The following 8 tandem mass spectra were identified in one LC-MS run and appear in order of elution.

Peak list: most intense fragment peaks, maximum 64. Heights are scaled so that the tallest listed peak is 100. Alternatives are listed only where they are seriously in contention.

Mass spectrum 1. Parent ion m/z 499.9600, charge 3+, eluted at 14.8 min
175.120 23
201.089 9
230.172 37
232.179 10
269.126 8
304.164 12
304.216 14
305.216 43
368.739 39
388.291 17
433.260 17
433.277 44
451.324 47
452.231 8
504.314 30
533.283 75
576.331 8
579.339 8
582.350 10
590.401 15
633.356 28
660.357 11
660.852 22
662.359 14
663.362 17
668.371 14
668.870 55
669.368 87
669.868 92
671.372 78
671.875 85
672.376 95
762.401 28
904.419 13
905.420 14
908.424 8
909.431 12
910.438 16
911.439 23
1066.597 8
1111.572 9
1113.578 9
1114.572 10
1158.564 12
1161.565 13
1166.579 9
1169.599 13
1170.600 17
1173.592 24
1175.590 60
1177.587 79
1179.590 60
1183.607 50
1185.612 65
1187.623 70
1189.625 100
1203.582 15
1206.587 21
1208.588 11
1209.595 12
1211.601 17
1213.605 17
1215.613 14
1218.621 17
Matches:
1. [+304.2071]-QAEEERK[+304.2071] | 90%
Modifications: a TMTpro tag on the N-terminus and a TMTpro tag on K7 | Molecular formula: C51[13C]14H110N14[15N]4O21 | Mass error: +9.2 ppm | Backbone bonds with an ion: 6 of 6 | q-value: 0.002 | Neutral mass: 1496.858 Da
Labelled peaks: 451.324 -> y1, 304.216 -> y2^2+, 368.739 -> y3^2+, 433.260 -> y4^2+, 433.277 -> b1, 504.314 -> b2, 633.356 -> b3, 762.401 -> b4, 590.401 -> y2-NH3, 305.216 -> tag ion

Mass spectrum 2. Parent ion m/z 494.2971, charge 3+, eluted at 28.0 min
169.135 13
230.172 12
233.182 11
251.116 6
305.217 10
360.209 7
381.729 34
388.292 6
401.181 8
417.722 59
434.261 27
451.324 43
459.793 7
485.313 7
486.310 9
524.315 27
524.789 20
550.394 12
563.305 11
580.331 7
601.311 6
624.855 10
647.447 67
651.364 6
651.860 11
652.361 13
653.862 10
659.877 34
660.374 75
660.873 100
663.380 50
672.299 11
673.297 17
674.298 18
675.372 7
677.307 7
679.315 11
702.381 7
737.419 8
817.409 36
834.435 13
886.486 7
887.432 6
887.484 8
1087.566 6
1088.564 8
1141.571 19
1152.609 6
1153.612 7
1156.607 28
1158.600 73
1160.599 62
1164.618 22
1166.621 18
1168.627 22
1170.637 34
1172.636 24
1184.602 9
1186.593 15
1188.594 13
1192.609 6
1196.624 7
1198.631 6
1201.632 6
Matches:
1. [+304.2071]-EERDPVK[+304.2071] | 99%
Modifications: a TMTpro tag on the N-terminus and a TMTpro tag on K7 | Molecular formula: C52[13C]14H111N13[15N]4O20 | Mass error: +10.3 ppm | Backbone bonds with an ion: 6 of 6 | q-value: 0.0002 | Organism: Mus musculus | Neutral mass: 1479.869 Da
Labelled peaks: 451.324 -> y1, 550.394 -> y2, 647.447 -> y3, 459.793 -> y5^2+, 524.315 -> y6^2+, 434.261 -> b1, 563.305 -> b2, 360.209 -> b3^2+, 834.435 -> b4, 417.722 -> b4^2+, 702.381 -> b3-NH3, 817.409 -> b4-NH3, 401.181 -> internal ERD, 305.217 -> tag ion

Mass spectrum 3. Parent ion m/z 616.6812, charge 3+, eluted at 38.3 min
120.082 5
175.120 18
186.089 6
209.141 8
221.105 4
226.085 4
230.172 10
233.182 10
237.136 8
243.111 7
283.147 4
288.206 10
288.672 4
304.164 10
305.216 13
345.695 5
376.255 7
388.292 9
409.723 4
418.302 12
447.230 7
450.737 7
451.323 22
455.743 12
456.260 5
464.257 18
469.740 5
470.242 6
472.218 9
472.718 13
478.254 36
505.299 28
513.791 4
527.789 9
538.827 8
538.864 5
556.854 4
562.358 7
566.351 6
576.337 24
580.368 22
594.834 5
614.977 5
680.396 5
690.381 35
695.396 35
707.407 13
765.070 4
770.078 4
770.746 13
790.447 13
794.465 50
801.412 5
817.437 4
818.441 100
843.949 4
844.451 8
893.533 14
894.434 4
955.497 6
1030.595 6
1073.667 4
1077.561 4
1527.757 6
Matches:
1. [+304.2071]-AEANQHVVDEK[+304.2071] | 99%
Modifications: a TMTpro tag on the N-terminus and a TMTpro tag on K11 | Molecular formula: C67[13C]14H132N18[15N]4O26 | Mass error: +9.9 ppm | Backbone bonds with an ion: 10 of 10 | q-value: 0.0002 | Organism: Mus musculus | Neutral mass: 1847.022 Da
Labelled peaks: 451.323 -> y1, 580.368 -> y2, 695.396 -> y3, 794.465 -> y4, 893.533 -> y5, 1030.595 -> y6, 376.255 -> b1, 505.299 -> b2, 576.337 -> b3, 690.381 -> b4, 818.441 -> b5, 955.497 -> b6, 478.254 -> b6^2+, 527.789 -> b7^2+, 562.358 -> y2-H2O, 801.412 -> b5-NH3, 469.740 -> b6-NH3^2+, 790.447 -> a5, 186.089 -> internal AN, 209.141 -> internal HV-CO, 237.136 -> internal HV, 243.111 -> internal NQ, 305.216 -> tag ion, 470.242 -> b6-NH3^2+ isotope

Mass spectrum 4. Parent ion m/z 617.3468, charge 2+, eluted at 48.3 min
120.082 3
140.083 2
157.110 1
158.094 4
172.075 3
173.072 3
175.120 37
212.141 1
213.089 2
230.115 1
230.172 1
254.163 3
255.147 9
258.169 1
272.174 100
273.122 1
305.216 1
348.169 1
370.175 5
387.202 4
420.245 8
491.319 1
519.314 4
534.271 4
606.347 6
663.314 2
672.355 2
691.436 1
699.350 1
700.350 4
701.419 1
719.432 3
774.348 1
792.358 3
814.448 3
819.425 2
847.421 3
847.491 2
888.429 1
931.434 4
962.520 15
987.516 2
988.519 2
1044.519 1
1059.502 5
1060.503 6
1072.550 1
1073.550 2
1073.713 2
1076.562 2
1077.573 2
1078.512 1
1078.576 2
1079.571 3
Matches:
1. [+304.2071]-DVSLQDPR | 99%
Modifications: a TMTpro tag on the N-terminus | Molecular formula: C46[13C]7H89N13[15N]2O18 | Mass error: +8.5 ppm | Backbone bonds with an ion: 7 of 7 | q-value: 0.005 | Organism: Mus musculus | Neutral mass: 1232.679 Da
Labelled peaks: 175.120 -> y1, 272.174 -> y2, 387.202 -> y3, 814.448 -> y7, 420.245 -> b1, 519.314 -> b2, 606.347 -> b3, 719.432 -> b4, 847.491 -> b5, 962.520 -> b6, 157.110 -> y1-H2O, 158.094 -> y1-NH3, 254.163 -> y2-H2O, 255.147 -> y2-NH3, 370.175 -> y3-NH3, 701.419 -> b4-H2O, 491.319 -> a2, 691.436 -> a4, 213.089 -> internal DP, 305.216 -> tag ion

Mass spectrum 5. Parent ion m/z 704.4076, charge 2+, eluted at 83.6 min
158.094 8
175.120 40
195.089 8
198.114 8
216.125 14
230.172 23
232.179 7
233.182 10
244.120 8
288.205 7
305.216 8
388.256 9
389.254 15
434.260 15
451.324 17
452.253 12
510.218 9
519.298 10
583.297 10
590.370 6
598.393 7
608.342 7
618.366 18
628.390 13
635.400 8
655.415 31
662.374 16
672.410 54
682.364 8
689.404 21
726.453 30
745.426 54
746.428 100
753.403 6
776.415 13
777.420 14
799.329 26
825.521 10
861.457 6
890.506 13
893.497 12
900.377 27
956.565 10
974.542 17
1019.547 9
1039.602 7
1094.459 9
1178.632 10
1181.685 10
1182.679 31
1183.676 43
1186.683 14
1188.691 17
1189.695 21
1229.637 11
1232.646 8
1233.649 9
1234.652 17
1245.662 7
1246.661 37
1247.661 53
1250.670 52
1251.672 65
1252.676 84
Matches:
1. [+304.2071]-M[+15.9949]MVAGFK[+304.2071] | 90%
Modifications: a TMTpro tag on the N-terminus, oxidation on M1 and a TMTpro tag on K7 | Molecular formula: C51[13C]14H108N10[15N]4O15S2 | Mass error: +6.8 ppm | Backbone bonds with an ion: 6 of 6 | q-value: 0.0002 | Organism: Mus musculus | Neutral mass: 1406.801 Da
Labelled peaks: 451.324 -> y1, 598.393 -> y2, 655.415 -> y3, 726.453 -> y4, 825.521 -> y5, 956.565 -> y6, 452.253 -> b1, 583.297 -> b2, 682.364 -> b3, 753.403 -> b4, 519.298 -> b2-CH4SO, 618.366 -> b3-CH4SO, 689.404 -> b4-CH4SO, 746.428 -> b5-CH4SO, 893.497 -> b6-CH4SO, 672.410 -> precursor-CH4SO^2+, 305.216 -> tag ion
Likely also present: [+304.2071]-EIDGGLETLR (2+), giving 175.120 -> y1, 288.205 -> y2, 389.254 -> y3, 662.374 -> b3, 745.426 -> y7, 776.415 -> b5

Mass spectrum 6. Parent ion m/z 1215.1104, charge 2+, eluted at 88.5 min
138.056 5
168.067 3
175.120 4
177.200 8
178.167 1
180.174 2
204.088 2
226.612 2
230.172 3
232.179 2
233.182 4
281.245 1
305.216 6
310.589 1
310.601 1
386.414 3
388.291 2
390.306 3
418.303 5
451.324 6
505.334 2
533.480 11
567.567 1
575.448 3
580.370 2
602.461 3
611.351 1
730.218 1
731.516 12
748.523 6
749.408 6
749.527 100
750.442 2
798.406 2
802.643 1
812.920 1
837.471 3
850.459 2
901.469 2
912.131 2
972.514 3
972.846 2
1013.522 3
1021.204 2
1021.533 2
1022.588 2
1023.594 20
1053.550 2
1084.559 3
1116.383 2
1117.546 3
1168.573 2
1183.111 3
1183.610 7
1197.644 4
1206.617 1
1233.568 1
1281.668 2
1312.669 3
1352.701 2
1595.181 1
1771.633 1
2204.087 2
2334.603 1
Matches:
1. [+304.2071]-ISEDTYALDSESSM[+15.9949]EK[+304.2071] | 90%
Modifications: a TMTpro tag on the N-terminus, oxidation on M14 and a TMTpro tag on K16 | Molecular formula: C90[13C]14H167N19[15N]4O40S | Mass error: +10.3 ppm | Backbone bonds with an ion: 11 of 15 | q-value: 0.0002 | Organism: Mus musculus | Neutral mass: 2428.206 Da
Labelled peaks: 451.324 -> y1, 580.370 -> y2, 901.469 -> y5, 1117.546 -> y7, 418.303 -> b1, 505.334 -> b2, 749.408 -> b4, 850.459 -> b5, 1013.522 -> b6, 1084.559 -> b7, 1197.644 -> b8, 1312.669 -> b9, 750.442 -> y4-CH4SO, 837.471 -> y5-CH4SO, 1053.550 -> y7-CH4SO, 1168.573 -> y8-CH4SO, 1281.668 -> y9-CH4SO, 1352.701 -> y10-CH4SO, 390.306 -> a1, 1183.111 -> precursor-CH4SO^2+, 305.216 -> tag ion, 1183.610 -> precursor-CH4SO^2+ isotope

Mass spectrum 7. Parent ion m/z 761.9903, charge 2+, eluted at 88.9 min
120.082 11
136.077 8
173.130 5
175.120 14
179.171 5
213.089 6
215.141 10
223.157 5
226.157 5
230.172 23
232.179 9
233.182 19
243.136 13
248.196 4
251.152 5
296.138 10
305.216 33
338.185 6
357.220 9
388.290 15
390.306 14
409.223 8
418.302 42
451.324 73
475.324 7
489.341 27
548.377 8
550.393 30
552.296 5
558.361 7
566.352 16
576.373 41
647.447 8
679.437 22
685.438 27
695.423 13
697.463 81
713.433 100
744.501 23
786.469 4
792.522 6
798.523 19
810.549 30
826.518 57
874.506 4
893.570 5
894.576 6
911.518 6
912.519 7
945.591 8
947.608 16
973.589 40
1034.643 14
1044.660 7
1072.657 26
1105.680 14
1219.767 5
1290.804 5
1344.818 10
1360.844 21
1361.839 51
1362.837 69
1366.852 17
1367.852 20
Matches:
1. [+304.2071]-LASHIFVK[+304.2071] | 99%
Modifications: a TMTpro tag on the N-terminus and a TMTpro tag on K8 | Molecular formula: C60[13C]14H121N13[15N]4O16 | Mass error: +8.7 ppm | Backbone bonds with an ion: 7 of 7 | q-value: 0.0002 | Organism: Mus musculus | Neutral mass: 1521.966 Da
Labelled peaks: 451.324 -> y1, 550.393 -> y2, 697.463 -> y3, 810.549 -> y4, 947.608 -> y5, 1034.643 -> y6, 1105.680 -> y7, 418.302 -> b1, 489.341 -> b2, 576.373 -> b3, 713.433 -> b4, 357.220 -> b4^2+, 826.518 -> b5, 973.589 -> b6, 1072.657 -> b7, 558.361 -> b3-H2O, 695.423 -> b4-H2O, 390.306 -> a1, 548.377 -> a3, 685.438 -> a4, 798.523 -> a5, 945.591 -> a6, 1044.660 -> a7, 223.157 -> internal HI-CO, 251.152 -> internal HI, 296.138 -> internal ASH, 338.185 -> internal SHI, 409.223 -> internal ASHI, 120.082 -> Imm-F, 305.216 -> tag ion

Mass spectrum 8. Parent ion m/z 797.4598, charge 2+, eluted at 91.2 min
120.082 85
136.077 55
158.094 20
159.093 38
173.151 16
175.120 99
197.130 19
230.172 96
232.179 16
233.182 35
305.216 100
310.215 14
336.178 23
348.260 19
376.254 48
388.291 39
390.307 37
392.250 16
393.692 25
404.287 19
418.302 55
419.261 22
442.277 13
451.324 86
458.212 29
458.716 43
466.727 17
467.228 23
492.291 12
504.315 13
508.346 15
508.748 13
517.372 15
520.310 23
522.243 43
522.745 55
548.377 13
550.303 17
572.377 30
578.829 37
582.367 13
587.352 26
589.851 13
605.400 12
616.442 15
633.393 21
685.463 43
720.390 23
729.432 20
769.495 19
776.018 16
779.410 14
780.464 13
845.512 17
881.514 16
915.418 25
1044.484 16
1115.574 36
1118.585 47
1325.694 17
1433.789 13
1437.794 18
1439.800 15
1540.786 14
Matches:
1. [+304.2071]-SQLFTMMK[+304.2071] | 99%
Modifications: a TMTpro tag on the N-terminus and a TMTpro tag on K8 | Molecular formula: C59[13C]14H122N12[15N]4O18S2 | Mass error: +8.5 ppm | Backbone bonds with an ion: 7 of 7 | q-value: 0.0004 | Organism: Mus musculus | Neutral mass: 1592.905 Da
Labelled peaks: 451.324 -> y1, 582.367 -> y2, 392.250 -> b1, 520.310 -> b2, 633.393 -> b3, 780.464 -> b4, 881.514 -> b5, 605.400 -> a3, 120.082 -> Imm-F, 305.216 -> tag ion

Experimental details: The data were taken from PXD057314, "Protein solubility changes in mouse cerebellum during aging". Species sampled: Mus musculus. The study examines how protein solubility in mouse cerebellum changes with age, profiling soluble and insoluble (insolubilome) tissue fractions. Samples were pooled in one 18-plex TMT set, and each run is one basic pH reverse phase fraction of that pooled mix. Sample conditions: run type: fraction series; material: cerebellum; fraction: 42. The proteins underwent trypsin digestion. The instrument was Orbitrap Exploris 480, and the fragmentation method was HCD.